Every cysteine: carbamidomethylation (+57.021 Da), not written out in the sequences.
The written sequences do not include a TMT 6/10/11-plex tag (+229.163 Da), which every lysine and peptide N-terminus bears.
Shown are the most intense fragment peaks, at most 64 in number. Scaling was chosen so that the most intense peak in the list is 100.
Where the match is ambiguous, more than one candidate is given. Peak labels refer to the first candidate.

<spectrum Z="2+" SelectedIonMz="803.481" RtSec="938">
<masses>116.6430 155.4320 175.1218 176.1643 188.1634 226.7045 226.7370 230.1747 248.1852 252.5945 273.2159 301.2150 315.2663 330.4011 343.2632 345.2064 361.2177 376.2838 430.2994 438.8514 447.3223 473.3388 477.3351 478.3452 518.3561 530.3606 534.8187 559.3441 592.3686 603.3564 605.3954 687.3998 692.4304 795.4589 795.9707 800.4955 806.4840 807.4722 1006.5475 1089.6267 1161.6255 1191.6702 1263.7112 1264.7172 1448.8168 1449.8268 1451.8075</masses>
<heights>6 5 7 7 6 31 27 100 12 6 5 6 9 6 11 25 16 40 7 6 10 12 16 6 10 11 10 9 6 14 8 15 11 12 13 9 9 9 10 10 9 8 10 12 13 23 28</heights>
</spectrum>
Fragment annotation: 376.2838 y(1) +K, 447.3223 y(2) +A, 518.3561 y(3) +A, 605.3954 y(4) +S, 692.4304 y(5) +S, 806.4840 y(6) +N, 1263.7112 y(10), 343.2632 b(1) +L, 430.2994 b(2) +S, 559.3441 b(3) +E, 687.3998 b(4) +Q, 800.4955 b(5) +L, 315.2663 a(1), 230.1747 intact tag, 1264.7172 y(10)+i
Hits:
1) LSEQLNSSAAK, 0.99
Modifications: only the fixed ones
Chemical formula: C63[13C]8H122N16[15N]2O23
Intensity explained: 42%
Cleavages seen: 10 of 10
Precursor neutral mass: 1604.947 Da
Residues whose order the peaks leave open: none

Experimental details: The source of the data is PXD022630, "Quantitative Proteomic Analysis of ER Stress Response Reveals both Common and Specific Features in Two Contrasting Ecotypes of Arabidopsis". The material is from Arabidopsis thaliana. The sample: material: whole seedlings. Protein cleavage by trypsin. The measurements used Q Exactive as the mass spectrometer and HCD for fragmentation.